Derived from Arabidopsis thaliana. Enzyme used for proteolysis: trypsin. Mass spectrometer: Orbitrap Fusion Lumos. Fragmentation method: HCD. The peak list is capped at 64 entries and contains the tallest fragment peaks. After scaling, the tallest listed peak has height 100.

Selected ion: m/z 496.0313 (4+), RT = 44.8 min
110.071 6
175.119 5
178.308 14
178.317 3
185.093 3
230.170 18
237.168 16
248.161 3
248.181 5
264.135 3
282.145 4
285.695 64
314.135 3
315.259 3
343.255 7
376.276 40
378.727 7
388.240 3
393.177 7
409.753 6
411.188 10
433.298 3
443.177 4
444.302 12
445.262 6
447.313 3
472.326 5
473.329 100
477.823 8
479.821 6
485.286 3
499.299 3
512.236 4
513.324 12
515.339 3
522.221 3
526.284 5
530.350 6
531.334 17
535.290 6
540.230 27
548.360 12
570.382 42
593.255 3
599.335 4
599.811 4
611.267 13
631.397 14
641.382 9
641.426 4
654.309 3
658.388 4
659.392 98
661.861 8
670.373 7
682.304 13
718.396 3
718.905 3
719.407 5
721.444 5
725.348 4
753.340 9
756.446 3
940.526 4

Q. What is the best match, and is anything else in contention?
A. [+229.1629]-LTSQPPSEEAAAPPK[+229.1629] (99%)

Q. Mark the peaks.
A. y2 (473.329), b4 (659.392), y3^2 (285.695), y3 (570.382), y1 (376.276), PPSEE internal (540.230), tag ion (230.170), b3 (531.334), y2^2 (237.168), a4 (631.397), PPSEEA internal (611.267), b3-H2O (513.324), b2 (444.302), PPSE internal (411.188), b4-H2O (641.382), y11^2 (661.861), b1 (343.255), b7 (940.526), PSEE internal (443.177), PPS internal (282.145), a1 (315.259), PSE internal (314.135), PPS-H2O internal (264.135), PS internal (185.093), b5 (756.446)

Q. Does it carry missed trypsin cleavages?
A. There are none.